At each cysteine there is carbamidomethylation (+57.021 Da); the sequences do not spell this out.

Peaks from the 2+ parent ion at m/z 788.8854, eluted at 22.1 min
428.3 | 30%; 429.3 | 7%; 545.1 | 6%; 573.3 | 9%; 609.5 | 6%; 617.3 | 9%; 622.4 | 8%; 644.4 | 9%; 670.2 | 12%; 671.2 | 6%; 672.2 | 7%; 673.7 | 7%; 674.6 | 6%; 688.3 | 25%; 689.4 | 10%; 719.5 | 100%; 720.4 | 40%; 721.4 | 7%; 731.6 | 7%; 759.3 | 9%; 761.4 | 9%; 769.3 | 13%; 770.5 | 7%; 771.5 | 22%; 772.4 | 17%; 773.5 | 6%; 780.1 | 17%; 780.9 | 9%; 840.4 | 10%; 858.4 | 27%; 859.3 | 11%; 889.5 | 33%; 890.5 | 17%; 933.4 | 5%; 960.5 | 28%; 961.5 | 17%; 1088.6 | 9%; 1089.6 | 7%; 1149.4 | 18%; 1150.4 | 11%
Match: DDEEGAAVAPGHPLAK
Probability correct: 99%
Alternative assignments: nothing close
Molecular formula: C67H105N19O25
Error: +2.1 ppm
Intensity explained: 79%
Cleavages seen: 8 of 15
Precursor neutral mass: 1575.756 Da
Peak annotations: [(428.3, "y4"), (622.4, "y6"), (719.5, "y7"), (889.5, "y9"), (960.5, "y10"), (1088.6, "y12"), (545.1, "y12^2"), (609.5, "y13^2"), (731.6, "y15^2"), (617.3, "b6"), (688.3, "b7"), (858.4, "b9"), (1149.4, "b12"), (670.2, "b7-H2O"), (769.3, "b8-H2O"), (840.4, "b9-H2O"), (780.1, "precursor-H2O^2"), (429.3, "y4 isotope"), (689.4, "b7 isotope"), (720.4, "y7 isotope"), (770.5, "b8-H2O isotope"), (859.3, "b9 isotope"), (890.5, "y9 isotope"), (961.5, "y10 isotope"), (1089.6, "y12 isotope"), (1150.4, "b12 isotope")]

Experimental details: Recorded for this sample: run type: standard; material: synthetic tryptic peptide pool. For these measurements the instrument was Orbitrap Fusion ETD and fragmentation was done by CID. The fragment scans are low resolution (about ±0.5 m/z). The sample consists of synthetic peptides.